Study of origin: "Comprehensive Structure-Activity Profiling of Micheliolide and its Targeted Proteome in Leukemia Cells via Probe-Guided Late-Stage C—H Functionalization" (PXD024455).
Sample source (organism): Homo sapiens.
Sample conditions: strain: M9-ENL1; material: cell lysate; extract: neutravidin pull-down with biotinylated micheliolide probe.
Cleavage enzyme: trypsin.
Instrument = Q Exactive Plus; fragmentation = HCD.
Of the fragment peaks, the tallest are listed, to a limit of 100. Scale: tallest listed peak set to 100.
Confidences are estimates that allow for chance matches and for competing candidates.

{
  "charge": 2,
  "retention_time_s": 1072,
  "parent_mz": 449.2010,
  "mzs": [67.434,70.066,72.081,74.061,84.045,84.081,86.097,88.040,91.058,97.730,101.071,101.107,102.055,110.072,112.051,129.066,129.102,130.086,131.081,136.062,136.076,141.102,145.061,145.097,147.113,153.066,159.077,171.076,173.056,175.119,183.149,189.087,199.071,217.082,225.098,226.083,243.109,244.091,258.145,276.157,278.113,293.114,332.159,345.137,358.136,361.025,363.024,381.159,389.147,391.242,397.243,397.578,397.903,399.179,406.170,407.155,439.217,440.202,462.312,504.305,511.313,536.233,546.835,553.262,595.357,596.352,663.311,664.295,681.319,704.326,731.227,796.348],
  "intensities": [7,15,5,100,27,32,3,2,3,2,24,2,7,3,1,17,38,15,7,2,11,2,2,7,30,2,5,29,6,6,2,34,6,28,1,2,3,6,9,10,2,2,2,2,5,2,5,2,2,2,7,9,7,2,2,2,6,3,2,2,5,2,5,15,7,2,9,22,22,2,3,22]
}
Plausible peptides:
  TDQNYEK, 99%
Mods: none | Chemical formula: C37H56N10O16 | Theoretical neutral mass: 896.3876 Da | Error: -0.1 ppm | Backbone bonds with an ion: 6 of 6 | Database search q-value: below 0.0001 | Protein match: Leucine--tRNA ligase, cytoplasmic (LARS1, Q9P2J5) | Protein positions: 808-814 | Organism: Homo sapiens | Order not fixed by the main ion series: none
Peak annotations: a1+ = 74.06, immonium E-H2O = 84.05, immonium K-NH3 = 84.08, immonium D = 88.04, immonium Q = 101.07, immonium K = 101.11, immonium E = 102.06, y1-H2O+ = 129.10, y1-NH3+ = 130.09, immonium Y = 136.08, y1+ = 147.11, a2+ = 189.09, b2-H2O+ = 199.07, b2+ = 217.08, int QN = 243.11, int DQ = 244.09, y2-H2O+ = 258.15, y2+ = 276.16, int NY = 278.11, int YE = 293.11, y5-H2O++ = 332.16, b3+ = 345.14, int DQN = 358.14, int NYE-H2O = 389.15, int QNY = 406.17, int NYE = 407.16, y3+ = 439.22, y4-NH3+ = 536.23, y4+ = 553.26, y5-H2O+ = 663.31, y5-NH3+ = 664.30, y5+ = 681.32, y6+ = 796.35